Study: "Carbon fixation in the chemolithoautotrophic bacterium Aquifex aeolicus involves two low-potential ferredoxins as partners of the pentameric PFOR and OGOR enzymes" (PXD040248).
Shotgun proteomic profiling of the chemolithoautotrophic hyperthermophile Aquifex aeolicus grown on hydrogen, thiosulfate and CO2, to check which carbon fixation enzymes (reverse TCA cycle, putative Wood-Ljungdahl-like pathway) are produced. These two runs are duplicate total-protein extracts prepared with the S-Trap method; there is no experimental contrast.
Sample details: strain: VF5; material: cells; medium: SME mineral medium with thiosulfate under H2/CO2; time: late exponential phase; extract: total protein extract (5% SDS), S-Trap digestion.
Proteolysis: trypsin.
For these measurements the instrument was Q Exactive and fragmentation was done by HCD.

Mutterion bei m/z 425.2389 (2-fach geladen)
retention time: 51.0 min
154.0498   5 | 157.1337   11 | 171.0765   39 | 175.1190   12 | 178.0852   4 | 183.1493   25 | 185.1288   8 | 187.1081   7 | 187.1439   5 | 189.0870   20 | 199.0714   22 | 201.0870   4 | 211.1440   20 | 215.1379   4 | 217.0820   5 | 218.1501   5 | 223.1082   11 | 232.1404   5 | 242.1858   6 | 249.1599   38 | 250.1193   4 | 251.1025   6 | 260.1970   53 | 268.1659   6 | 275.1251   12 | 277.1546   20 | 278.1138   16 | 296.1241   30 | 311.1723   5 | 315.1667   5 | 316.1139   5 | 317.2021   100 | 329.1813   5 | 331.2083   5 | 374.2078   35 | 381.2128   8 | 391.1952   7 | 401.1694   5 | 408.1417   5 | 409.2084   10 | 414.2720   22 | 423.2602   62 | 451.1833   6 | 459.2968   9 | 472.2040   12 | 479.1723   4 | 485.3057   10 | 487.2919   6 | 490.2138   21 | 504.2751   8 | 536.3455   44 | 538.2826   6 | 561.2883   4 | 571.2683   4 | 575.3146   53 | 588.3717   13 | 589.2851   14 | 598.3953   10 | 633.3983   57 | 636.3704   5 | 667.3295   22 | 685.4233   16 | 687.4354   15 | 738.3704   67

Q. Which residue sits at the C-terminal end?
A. The residue is lysine (K).

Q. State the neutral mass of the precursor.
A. Neutral mass: 848.463 Da; formula: (m/z − 1.00728) × 2.

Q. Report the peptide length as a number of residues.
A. Peptide length = 7 residues.

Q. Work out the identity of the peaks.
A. 189.09 [a(2)], 199.07 [b(2)-18], 217.08 [b(2)], 242.19 [y(2)-18], 260.20 [y(2)], 296.12 [b(3)-18], 317.20 [y(5)(2+)], 374.21 [internal PLY], 409.21 [b(4)-18], 423.26 [y(3)], 487.29 [internal PLYI], 536.35 [y(4)], 633.40 [y(5)]

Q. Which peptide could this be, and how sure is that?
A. ESPLYIK
Conf.: confident, 99%
Not ruled out: n/a
Probable co-eluting peptide: HHGSAVVNTIIK [z=3] - 275.13 [b(2)], 490.21 [b(5)], 588.37 [y(5)], 589.29 [b(6)], 687.44 [y(6)]